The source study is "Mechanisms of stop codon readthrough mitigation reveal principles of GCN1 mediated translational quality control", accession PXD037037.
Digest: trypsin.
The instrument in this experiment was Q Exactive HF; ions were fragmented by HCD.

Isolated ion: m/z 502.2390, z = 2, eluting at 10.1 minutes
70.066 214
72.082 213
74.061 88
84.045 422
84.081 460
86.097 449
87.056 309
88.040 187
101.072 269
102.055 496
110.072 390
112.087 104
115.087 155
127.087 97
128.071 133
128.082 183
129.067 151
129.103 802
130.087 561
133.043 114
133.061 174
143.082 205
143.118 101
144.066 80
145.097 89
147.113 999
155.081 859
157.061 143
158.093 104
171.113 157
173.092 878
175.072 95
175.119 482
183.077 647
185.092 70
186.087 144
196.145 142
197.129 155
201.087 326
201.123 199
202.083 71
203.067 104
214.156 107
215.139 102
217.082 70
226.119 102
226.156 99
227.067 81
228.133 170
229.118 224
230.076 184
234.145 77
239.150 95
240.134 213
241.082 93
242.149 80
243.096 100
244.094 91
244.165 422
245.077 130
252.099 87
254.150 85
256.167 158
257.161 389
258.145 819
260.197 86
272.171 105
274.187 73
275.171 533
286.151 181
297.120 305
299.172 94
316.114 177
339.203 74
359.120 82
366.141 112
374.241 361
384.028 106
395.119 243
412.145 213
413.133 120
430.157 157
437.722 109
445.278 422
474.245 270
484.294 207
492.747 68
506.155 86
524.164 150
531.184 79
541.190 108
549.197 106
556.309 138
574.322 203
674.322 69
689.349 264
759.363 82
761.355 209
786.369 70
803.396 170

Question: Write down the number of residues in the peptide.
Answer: Number of residues: 9.

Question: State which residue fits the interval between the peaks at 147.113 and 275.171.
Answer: Between the peaks lies a gap of 128.058, matching glutamine (Q), for which the residue mass is 128.059.

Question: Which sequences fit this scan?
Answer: EANDEAVQK
Certainty: 99%

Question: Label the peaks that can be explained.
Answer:
72.082 V immonium
84.045 E-H2O immonium
84.081 K-NH3 immonium
87.056 N immonium
88.040 D immonium
101.072 Q immonium
102.055 a1+
129.103 y1-H2O+
130.087 y1-NH3+
147.113 y1+
173.092 a2+
183.077 b2-H2O+
201.087 b2+
257.161 y2-H2O+
258.145 y2-NH3+
275.171 y2+
297.120 b3-H2O+
299.172 internal AVQ
316.114 internal DEA
359.120 internal NDE
374.241 y3+
412.145 b4-H2O+
413.133 b4-NH3+
430.157 b4+
437.722 y8++
445.278 y4+
541.190 b5-H2O+
556.309 y5-H2O+
574.322 y5+
689.349 y6+
786.369 y7-NH3+
803.396 y7+

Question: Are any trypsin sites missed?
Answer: Missed sites: 0.

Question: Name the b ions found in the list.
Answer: b2 and b4.

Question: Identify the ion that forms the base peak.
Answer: m/z 147.113, ion y1+, the last residue (K), charge 1+.